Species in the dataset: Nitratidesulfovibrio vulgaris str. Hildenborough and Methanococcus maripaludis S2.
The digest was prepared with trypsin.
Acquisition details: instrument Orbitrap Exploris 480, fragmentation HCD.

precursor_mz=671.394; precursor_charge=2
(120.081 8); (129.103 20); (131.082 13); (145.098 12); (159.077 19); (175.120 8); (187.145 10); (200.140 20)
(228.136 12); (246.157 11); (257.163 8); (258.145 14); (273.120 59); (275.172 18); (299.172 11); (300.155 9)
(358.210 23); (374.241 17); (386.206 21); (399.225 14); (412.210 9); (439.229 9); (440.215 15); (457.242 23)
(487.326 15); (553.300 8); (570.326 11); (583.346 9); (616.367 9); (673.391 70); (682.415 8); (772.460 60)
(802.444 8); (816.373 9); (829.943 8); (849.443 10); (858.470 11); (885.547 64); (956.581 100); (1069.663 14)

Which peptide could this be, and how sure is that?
{"SANIALVGELVQK": "high, 99%"}

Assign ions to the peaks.
129.10 -> y1-H2O+; 131.08 -> a2+; 159.08 -> b2+; 200.14 -> int(NI-CO); 228.14 -> int(NI); 257.16 -> y2-H2O+; 258.15 -> y2-NH3+; 273.12 -> b3+; 275.17 -> y2+; 299.17 -> int(ANI); 300.16 -> int(GEL); 358.21 -> a4+; 374.24 -> y3+; 386.21 -> b4+; 399.23 -> int(LVGE); 439.23 -> b5-H2O+; 440.22 -> b5-NH3+; 457.24 -> b5+; 487.33 -> y4+; 553.30 -> b6-NH3+; 570.33 -> b6+; 616.37 -> y5+; 673.39 -> y6+; 772.46 -> y7+; 885.55 -> y8+; 956.58 -> y9+; 1069.66 -> y10+

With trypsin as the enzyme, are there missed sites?
No missed sites.